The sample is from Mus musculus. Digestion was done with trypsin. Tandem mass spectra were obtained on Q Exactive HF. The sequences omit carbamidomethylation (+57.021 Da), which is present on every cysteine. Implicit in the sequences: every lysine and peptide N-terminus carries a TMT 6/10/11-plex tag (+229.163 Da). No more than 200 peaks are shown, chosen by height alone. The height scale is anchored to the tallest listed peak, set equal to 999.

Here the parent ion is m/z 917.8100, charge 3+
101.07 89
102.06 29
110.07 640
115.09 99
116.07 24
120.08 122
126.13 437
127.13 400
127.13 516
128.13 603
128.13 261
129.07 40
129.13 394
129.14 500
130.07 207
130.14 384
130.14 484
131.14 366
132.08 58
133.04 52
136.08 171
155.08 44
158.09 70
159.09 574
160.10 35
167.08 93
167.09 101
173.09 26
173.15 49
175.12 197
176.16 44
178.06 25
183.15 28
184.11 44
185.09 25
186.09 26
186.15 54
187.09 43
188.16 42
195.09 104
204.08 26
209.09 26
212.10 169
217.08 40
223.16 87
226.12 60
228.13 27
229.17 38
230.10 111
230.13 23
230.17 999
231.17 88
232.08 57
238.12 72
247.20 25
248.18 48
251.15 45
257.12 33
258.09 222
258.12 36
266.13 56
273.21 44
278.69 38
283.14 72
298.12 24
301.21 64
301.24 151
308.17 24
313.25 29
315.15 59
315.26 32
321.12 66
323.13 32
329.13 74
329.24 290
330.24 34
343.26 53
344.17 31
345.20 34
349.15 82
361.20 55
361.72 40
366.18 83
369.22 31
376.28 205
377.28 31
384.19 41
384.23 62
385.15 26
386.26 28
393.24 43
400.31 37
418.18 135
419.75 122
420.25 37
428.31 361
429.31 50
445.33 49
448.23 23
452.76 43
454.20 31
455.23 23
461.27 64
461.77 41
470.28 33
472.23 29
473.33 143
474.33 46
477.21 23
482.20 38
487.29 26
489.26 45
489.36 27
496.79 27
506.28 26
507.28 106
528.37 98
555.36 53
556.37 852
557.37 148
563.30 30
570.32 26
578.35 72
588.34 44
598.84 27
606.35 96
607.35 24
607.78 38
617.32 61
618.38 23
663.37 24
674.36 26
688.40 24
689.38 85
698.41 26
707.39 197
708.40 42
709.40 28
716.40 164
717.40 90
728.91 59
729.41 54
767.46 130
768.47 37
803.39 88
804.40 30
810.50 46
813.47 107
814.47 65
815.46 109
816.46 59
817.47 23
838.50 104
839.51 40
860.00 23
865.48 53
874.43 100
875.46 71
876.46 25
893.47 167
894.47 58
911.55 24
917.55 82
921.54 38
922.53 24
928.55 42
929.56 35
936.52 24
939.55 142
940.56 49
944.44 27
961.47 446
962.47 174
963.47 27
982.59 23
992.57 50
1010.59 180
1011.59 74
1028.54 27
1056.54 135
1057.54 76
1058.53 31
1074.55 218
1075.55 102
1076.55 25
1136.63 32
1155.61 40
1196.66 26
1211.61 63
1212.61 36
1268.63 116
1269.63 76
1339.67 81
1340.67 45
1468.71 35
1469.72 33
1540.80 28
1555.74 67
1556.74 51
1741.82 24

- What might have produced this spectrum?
  1) VVQPNATAWSEAGHISAWQQWR - high, 99%

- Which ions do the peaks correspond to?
  - 101.07: Q immonium
- 102.06: E immonium
- 110.07: H immonium
- 126.13: reporter
- 127.13: reporter
- 127.13: reporter
- 128.13: reporter
- 128.13: reporter
- 129.07: internal AG
- 129.13: reporter
- 129.14: reporter
- 130.14: reporter
- 130.14: reporter
- 131.14: reporter
- 155.08: internal AT-H2O
- 158.09: y1-NH3
- 159.09: W immonium
- 160.10: W immonium 13C
- 167.09: internal GH-CO
- 173.09: internal AT
- 175.12: y1
- 184.11: internal PN-CO
- 186.09: internal NA
- 195.09: internal GH
- 212.10: internal PN
- 217.08: internal SE
- 223.16: internal HI-CO
- 226.12: internal QP
- 228.13: internal VQ
- 230.13: internal AW-CO
- 230.17: tag ion
- 231.17: tag ion 13C
- 251.15: internal HI
- 257.12: internal QQ
- 258.12: internal AW
- 266.13: internal AGH
- 283.14: internal PNA
- 301.24: a1
- 308.17: internal GHI
- 315.15: internal WQ
- 329.24: b1
- 330.24: b1 13C
- 344.17: y2-NH3
- 361.20: y2
- 384.19: internal PNAT
- 400.31: a2
- 428.31: b2
- 429.31: b2 13C
- 455.23: internal PNATA
- 472.23: y3-NH3
- 489.26: y3
- 528.37: a3
- 556.37: b3
- 557.37: b3 13C
- 617.32: y4
- 767.46: b5
- 768.47: b5 13C
- 803.39: y5
- 804.40: y5 13C
- 810.50: a6
- 838.50: b6
- 839.51: b6 13C
- 874.43: y6
- 911.55: a7
- 921.54: b7-H2O
- 922.53: b7-NH3
- 939.55: b7
- 940.56: b7 13C
- 944.44: y7-NH3
- 961.47: y7
- 962.47: y7 13C
- 963.47: y7 13C2
- 982.59: a8
- 992.57: b8-H2O
- 1010.59: b8
- 1011.59: b8 13C
- 1056.54: y8-H2O
- 1057.54: y8-H2O 13C
- 1058.53: y8-H2O 13C2
- 1074.55: y8
- 1075.55: y8 13C
- 1076.55: y8 13C2
- 1196.66: b9
- 1211.61: y9
- 1212.61: y9 13C
- 1268.63: y10
- 1269.63: y10 13C
- 1339.67: y11
- 1340.67: y11 13C
- 1468.71: y12
- 1469.72: y12 13C
- 1540.80: b13
- 1555.74: y13
- 1556.74: y13 13C
- 1741.82: y14

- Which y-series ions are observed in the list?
  y1, y2, y3, y4, y5, y6, y7, y8, y9, y10, y11, y12, y13 and y14.

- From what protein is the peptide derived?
  Beta-galactosidase (lacZ, P00722, Escherichia coli), residues 701 to 722.

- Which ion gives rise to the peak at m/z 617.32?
  The signal at m/z 617.32 corresponds to y4, namely the last 4 residues (QQWR), charge 1+.

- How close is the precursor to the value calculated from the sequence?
  Compared with the calculated m/z (917.8033), the error amounts to +7.3 ppm.